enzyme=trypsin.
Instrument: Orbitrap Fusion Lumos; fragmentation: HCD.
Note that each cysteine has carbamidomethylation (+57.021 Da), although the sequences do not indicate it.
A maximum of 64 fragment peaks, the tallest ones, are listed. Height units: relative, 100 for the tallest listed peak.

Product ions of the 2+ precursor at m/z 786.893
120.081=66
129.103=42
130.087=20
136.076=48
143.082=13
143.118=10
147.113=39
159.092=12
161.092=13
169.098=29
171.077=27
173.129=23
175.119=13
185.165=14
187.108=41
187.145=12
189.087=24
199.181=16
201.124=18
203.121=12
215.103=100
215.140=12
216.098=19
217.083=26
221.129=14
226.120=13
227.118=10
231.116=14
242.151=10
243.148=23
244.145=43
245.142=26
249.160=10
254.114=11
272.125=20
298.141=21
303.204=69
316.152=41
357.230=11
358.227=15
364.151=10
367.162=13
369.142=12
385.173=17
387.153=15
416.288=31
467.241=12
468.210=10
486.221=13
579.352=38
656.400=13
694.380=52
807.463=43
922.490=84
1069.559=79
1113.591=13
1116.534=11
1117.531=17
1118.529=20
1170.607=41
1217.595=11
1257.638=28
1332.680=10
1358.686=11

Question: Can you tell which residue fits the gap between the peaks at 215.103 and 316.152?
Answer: Subtraction gives 101.049, which matches the residue mass of threonine (T) (101.048).

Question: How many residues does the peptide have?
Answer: Residue count: 14.

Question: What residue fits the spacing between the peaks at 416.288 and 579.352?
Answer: Measured gap 163.064 versus residue mass 163.063: a match to tyrosine (Y).

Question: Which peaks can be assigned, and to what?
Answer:
| m/z | ion |
|---|---|
| 147.113 | y1 +K |
| 303.204 | y3 +GV |
| 416.288 | y4 +I |
| 579.352 | y5 +Y |
| 694.380 | y6 +D |
| 807.463 | y7 +I |
| 922.490 | y8 +D |
| 1069.559 | y9 +F |
| 1170.607 | y10 +T |
| 1257.638 | y11 +S |
| 1358.686 | y12 +T |
| 215.103 | b2 +VD |
| 316.152 | b3 +T |
| 129.103 | y1-18 |
| 130.087 | y1-17 |
| 298.141 | b3-18 |
| 385.173 | b4-18 |
| 486.221 | b5-18 |
| 187.108 | a2 |
| 161.092 | internal TS-28 |
| 171.077 | internal TS-18 |
| 189.087 | internal TS |
| 217.083 | internal DT |
| 364.151 | internal TFD |
| 120.081 | Imm-F |
| 136.076 | Imm-Y |

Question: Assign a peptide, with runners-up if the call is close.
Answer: VDTSTFDIDYIGVK
Certainty: near certain

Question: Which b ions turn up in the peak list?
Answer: b2 and b3.

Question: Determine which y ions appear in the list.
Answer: y1, y3, y4, y5, y6, y7, y8, y9, y10, y11 and y12.